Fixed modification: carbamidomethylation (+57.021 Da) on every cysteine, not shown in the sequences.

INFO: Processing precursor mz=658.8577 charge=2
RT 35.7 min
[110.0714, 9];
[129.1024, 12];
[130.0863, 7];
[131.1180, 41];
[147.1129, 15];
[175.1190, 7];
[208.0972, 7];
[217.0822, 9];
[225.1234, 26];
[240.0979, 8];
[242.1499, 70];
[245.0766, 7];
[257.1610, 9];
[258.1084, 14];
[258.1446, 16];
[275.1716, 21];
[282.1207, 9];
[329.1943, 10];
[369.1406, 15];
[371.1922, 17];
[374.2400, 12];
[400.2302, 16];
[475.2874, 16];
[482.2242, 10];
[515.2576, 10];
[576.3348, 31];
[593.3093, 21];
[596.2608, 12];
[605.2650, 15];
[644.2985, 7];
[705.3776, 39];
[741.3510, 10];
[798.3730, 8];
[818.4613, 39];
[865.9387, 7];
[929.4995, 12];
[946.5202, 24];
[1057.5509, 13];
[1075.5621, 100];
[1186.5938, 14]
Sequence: LQEQLETTVQK (99%)
Mods: none
Monoisotopic mass: 1315.6983 Da
Error: +1.9 ppm
Bond coverage: 9 of 10
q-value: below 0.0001
Protein match: Spindle assembly abnormal protein 6 homolog (Sass6, Q80UK7)
Protein's organism: Mus musculus
Observed mass: 1315.701 Da
Order not shown by the fragments: L1-Q2
Peak assignments: 129.1024 (y1-H2O); 130.0863 (y1-NH3); 147.1129 (y1); 225.1234 (b2-NH3); 240.0979 (int. QE-H2O); 242.1499 (b2); 257.1610 (y2-H2O); 258.1084 (int. QE); 258.1446 (y2-NH3); 275.1716 (y2); 371.1922 (b3); 374.2400 (y3); 475.2874 (y4); 482.2242 (b4-NH3); 576.3348 (y5); 593.3093 (y10-H2O²⁺); 705.3776 (y6); 818.4613 (y7); 929.4995 (y8-NH3); 946.5202 (y8); 1057.5509 (y9-H2O); 1075.5621 (y9); 1186.5938 (y10-NH3)

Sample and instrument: Origin (species): Mus musculus. Sample conditions: strain: Min6; material: pancreatic beta cell line cells; treatment: anti-Flag pull-down; extract: Flag immunoprecipitation eluate. Peptides were generated by digestion with trypsin. Instrument: Orbitrap Fusion Lumos (fragmentation by HCD).